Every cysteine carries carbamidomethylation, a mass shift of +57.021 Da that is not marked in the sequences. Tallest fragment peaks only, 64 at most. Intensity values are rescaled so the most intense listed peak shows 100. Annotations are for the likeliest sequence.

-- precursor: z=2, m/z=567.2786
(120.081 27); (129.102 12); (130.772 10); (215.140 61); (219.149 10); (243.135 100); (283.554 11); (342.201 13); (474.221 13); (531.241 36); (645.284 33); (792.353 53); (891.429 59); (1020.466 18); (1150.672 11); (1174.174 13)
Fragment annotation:
120.081	immonium F
129.102	y1-H2O
215.140	a2
243.135	b2
342.201	b3
474.221	y4
531.241	y5
645.284	y6
792.353	y7
891.429	y8
1020.466	y9
Best match: LEVFNGPDDK
Probability: 0.99
Modifications: none
Chemical formula: C50H76N12O18
Explained intensity: 89%
Bonds covered: 6 of 9
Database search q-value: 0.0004
From protein: Cubilin (BV898_05892, A0A1W0WY34)

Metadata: The study's record names Ramazzottius varieornatus and Hypsibius exemplaris. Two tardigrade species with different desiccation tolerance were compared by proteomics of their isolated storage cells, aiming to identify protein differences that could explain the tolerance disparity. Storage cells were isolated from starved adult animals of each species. Sample conditions: material: storage cells; treatment: starved 48 h. Proteolytic enzyme: trypsin. Measured on Orbitrap Exploris 480 (HCD).